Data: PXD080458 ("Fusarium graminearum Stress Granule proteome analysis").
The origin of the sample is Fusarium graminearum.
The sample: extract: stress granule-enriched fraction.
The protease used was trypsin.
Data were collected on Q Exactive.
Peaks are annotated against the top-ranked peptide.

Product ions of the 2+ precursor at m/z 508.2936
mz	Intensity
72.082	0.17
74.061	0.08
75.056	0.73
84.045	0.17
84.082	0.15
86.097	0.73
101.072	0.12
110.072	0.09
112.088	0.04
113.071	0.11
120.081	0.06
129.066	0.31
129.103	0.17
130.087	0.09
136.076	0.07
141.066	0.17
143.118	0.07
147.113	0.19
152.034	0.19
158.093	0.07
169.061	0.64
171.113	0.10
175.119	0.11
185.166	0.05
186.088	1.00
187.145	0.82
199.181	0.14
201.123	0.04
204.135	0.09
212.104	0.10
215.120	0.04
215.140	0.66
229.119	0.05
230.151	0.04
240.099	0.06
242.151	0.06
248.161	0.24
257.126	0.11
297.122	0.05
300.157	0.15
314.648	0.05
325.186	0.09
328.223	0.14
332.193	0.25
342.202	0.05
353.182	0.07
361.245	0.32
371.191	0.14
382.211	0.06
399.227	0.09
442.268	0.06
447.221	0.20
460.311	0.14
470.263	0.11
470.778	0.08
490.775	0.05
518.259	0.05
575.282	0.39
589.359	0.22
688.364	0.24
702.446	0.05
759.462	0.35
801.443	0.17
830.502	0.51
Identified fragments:
mz,ion
147.11,y(1)
248.16,y(2)
361.25,y(3)
460.31,y(4)
589.36,y(5)
702.45,y(6)
759.46,y(7)
830.50,y(8)
186.09,b(2)
257.13,b(3)
129.10,y(1)-H2O
130.09,y(1)-NH3
230.15,y(2)-H2O
470.78,y(9)-H2O++
169.06,b(2)-NH3
240.10,b(3)-NH3
297.12,b(4)-NH3
158.09,a(2)
129.07,int(AG)
143.12,int(GL-CO)
171.11,int(GL)
187.15,int(LT-CO)
201.12,int(EV-CO)
215.14,int(LT)
229.12,int(EV)
242.15,int(AGL)
300.16,int(GLE)
342.20,int(LEV)
371.19,int(AGLE)
399.23,int(GLEV)
72.08,Imm-V
74.06,Imm-T
84.05,Imm-E-H2O
84.08,Imm-K-NH3
86.10,Imm-L/I
101.07,Imm-Q
Assignment: GQAGLEVLTK
Estimated probability: 99%
PTMs: none; Molecular formula: C44H78N12O15; Theoretical neutral mass: 1014.5710 Da; Mass error: +1.7 ppm; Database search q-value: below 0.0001; From protein: Fe2OG dioxygenase domain-containing protein (FUG_LOCUS244972, A0A2H3FV83); Protein's organism: Gibberella zeae; Neutral mass: 1014.573 Da; Residues the ladder does not order: G1-Q2